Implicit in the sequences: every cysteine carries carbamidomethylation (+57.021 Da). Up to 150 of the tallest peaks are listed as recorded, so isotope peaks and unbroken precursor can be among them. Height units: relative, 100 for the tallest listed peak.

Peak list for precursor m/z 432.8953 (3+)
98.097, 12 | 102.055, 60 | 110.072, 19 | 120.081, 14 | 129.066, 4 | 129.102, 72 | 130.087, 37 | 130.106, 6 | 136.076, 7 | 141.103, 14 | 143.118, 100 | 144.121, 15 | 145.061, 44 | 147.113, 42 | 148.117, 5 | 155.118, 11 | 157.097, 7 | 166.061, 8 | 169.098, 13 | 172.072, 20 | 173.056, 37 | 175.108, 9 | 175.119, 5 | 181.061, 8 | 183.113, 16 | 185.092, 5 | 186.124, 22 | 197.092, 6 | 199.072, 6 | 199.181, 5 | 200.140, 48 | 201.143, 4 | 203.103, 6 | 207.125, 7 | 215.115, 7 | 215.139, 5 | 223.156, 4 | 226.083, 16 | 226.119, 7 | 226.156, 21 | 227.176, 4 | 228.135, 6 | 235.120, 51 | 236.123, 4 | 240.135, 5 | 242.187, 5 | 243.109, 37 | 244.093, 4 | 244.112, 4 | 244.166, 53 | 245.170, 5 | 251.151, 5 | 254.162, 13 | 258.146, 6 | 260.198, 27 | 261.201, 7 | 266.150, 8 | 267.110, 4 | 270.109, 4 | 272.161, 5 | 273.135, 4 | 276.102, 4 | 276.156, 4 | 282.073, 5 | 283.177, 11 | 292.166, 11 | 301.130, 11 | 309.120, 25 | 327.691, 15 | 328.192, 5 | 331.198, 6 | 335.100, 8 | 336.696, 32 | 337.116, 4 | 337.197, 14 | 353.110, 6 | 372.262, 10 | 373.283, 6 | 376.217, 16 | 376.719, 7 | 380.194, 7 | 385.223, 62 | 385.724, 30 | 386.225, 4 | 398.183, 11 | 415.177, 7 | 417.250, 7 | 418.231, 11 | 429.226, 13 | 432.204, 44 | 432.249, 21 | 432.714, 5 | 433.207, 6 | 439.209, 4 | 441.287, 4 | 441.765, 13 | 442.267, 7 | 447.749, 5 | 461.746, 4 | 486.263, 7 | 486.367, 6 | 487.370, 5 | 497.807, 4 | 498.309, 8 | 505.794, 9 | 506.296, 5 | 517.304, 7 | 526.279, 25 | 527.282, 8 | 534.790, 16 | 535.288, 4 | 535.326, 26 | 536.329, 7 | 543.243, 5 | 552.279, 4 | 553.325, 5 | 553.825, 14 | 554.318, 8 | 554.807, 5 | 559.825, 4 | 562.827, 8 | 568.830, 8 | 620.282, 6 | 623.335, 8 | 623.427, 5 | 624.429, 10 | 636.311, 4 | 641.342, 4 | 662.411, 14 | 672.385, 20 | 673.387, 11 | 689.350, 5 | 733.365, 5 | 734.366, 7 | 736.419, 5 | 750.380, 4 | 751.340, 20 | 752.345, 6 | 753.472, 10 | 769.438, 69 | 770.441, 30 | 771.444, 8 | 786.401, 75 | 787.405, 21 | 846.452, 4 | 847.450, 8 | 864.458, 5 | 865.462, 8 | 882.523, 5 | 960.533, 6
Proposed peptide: (ac)-ENGALPHYKPK as its M+1 isotope
Confidence in the match: 70%
Alternative assignments: (ac)-EN(deam)GALPHYKPK - 20%
A deamidated peptide is hard to tell from a heavier isotope of the unmodified one.
Precursor neutral mass: 1295.664 Da (M+1 peak)
Fragment ions, taking the likeliest candidate: {"102.055": "imm E", "110.072": "imm H", "129.102": "y1-H2O", "130.087": "y1-NH3", "130.106": "y1-H2O isotope", "136.076": "imm Y", "147.113": "y1", "148.117": "y1 isotope", "226.156": "y2-H2O", "243.109": "int. NGA", "244.112": "int. NGA isotope", "244.166": "y2", "245.170": "y2 isotope", "336.696": "y5++", "337.197": "y5++ isotope", "372.262": "y3", "385.223": "y6++", "385.724": "y6++ isotope", "386.225": "y6++ 2nd isotope", "398.183": "int. PHY", "429.226": "int. HYK", "441.765": "y7++", "442.267": "y7++ isotope", "505.794": "y9++", "506.296": "y9++ isotope", "526.279": "int. PHYK", "527.282": "int. PHYK isotope", "535.326": "y4", "536.329": "y4 isotope", "623.335": "int. PHYKP", "672.385": "y5", "673.387": "y5 isotope", "769.438": "y6", "770.441": "y6 isotope", "771.444": "y6 2nd isotope", "882.523": "y7"}

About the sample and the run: The biological source of the sample is Borreliella burgdorferi. Experimental condition: run type: fraction series; strain: B31-5A4; extract: total proteome, high pH reversed-phase fractionation; fraction: fraction 1.